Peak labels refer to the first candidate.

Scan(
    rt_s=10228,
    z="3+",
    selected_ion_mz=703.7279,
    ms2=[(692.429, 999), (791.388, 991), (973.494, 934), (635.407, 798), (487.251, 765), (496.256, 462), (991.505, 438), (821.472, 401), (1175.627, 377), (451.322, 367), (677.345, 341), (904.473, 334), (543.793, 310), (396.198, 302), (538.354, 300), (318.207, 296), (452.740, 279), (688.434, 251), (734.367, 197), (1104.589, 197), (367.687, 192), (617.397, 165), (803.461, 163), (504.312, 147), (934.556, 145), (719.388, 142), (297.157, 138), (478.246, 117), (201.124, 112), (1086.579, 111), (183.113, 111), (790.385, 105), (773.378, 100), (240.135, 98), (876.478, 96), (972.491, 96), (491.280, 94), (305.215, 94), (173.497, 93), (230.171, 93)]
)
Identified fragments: 451.322 y1 +K[TMTpro], 538.354 y2 +S, 635.407 y3 +P, 318.207 y3^2, 692.429 y4 +G, 821.472 y5 +E, 934.556 y6 +I, 491.280 b2 +[TMTpro]-DA, 677.345 b4 +GE, 734.367 b5 +G, 791.388 b6 +G, 904.473 b7 +L, 991.505 b8 +S, 1104.589 b9 +L, 1175.627 b10 +A, 617.397 y3-H2O, 803.461 y5-H2O, 773.378 b6-H2O, 973.494 b8-H2O, 1086.579 b9-H2O, 876.478 a7, 183.113 LS-H2O internal, 201.124 LS internal, 305.215 whole tag
Top hit: [TMTpro]-DAGEGGLSLAIEGPSK[TMTpro] (99%)
PTMs: a TMTpro tag on the N-terminus and a TMTpro tag on K16 | Theoretical neutral mass: 2108.1610 Da | Precursor mass error: +0.4 ppm | Share of listed intensity explained: 69% | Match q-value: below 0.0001 | Organism: Mus musculus

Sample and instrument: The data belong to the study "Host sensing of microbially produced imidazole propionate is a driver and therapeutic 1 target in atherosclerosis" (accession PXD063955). The sample analysed here came from Mus musculus. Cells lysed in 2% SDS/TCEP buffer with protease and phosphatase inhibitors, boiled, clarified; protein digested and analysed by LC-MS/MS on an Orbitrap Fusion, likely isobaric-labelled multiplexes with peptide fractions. Enzyme: trypsin. How were the spectra acquired? On Orbitrap Fusion, using HCD.